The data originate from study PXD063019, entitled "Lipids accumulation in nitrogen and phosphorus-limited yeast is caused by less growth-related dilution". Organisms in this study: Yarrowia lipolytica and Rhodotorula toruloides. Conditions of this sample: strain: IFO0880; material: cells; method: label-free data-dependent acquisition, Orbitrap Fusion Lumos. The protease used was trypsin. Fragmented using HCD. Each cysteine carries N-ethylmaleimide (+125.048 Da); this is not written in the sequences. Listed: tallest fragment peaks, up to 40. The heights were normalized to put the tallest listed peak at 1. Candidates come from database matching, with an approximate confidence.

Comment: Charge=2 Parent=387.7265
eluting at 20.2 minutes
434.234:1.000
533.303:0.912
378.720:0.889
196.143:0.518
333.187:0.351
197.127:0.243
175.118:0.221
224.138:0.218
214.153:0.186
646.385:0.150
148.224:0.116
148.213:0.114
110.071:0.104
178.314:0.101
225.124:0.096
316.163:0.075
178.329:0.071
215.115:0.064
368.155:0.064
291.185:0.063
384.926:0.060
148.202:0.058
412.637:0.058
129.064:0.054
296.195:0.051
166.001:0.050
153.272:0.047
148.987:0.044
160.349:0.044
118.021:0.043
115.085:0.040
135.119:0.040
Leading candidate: QLVTTGR (toss-up, 60%) / QIVTTGR (long shot, 35%)
The I/L forms fit the peaks equally well.
Annotation (top candidate): 175.118 -> y1, 214.153 -> a2, 215.115 -> y2-NH3, 224.138 -> b2-H2O, 225.124 -> b2-NH3, 316.163 -> y3-NH3, 333.187 -> y3, 378.720 -> precursor-H2O^2+, 434.234 -> y4, 533.303 -> y5, 646.385 -> y6